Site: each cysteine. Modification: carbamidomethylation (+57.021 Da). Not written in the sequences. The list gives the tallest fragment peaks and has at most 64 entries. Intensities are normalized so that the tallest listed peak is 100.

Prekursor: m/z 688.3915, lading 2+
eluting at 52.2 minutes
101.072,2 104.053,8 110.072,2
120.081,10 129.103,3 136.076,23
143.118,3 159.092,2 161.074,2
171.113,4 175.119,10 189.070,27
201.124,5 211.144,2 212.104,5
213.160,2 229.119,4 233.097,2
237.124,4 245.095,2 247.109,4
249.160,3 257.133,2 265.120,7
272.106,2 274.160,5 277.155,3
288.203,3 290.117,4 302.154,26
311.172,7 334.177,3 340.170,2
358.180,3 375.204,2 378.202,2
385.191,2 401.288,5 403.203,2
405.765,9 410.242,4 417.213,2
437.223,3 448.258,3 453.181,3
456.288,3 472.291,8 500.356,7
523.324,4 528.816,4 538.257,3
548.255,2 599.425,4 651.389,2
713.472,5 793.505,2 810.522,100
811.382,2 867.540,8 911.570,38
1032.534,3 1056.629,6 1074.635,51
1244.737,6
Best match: MGIYTPNVVIIR 0.99
PTMs: none
Molecular formula: C63H106N16O16S
Calculated monoisotopic mass: 1374.7693 Da
Bond coverage: 11 of 11
Protein: Microbial-type PARG catalytic domain-containing protein (FUG_LOCUS477353, A0A2H3H0W6)
Neutral mass: 1374.768 Da
Order not shown by the fragments: none
Marked peaks: M immonium = 104.05, Y immonium = 136.08, int(GI-CO) = 143.12, a2 = 161.07, int(GI) = 171.11, y1 = 175.12, b2 = 189.07, int(PN) = 212.10, int(VI) = 213.16, int(YT-CO) = 237.12, int(YT-H2O) = 247.11, int(IY-CO) = 249.16, int(YT) = 265.12, a3 = 274.16, int(IY) = 277.16, y2 = 288.20, b3 = 302.15, int(PNV) = 311.17, int(GIY) = 334.18, int(IYT) = 378.20, y3 = 401.29, y7 2+ = 405.77, int(PNVV) = 410.24, y8 2+ = 456.29, y4 = 500.36, int(PNVVI) = 523.32, y9-H2O 2+ = 528.82, b5-H2O = 548.26, y5 = 599.43, y6 = 713.47, y7 = 810.52, y8 = 911.57, y9-H2O = 1056.63, y9 = 1074.64, y11 = 1244.74

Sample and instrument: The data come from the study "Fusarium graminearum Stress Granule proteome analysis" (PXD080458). The sample under study is from Fusarium graminearum. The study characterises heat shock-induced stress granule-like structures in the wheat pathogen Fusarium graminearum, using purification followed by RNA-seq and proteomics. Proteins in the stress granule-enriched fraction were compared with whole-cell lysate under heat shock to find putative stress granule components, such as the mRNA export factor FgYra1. Recorded for this sample: extract: stress granule-enriched fraction. enzyme=trypsin. The measurements were made on Q Exactive.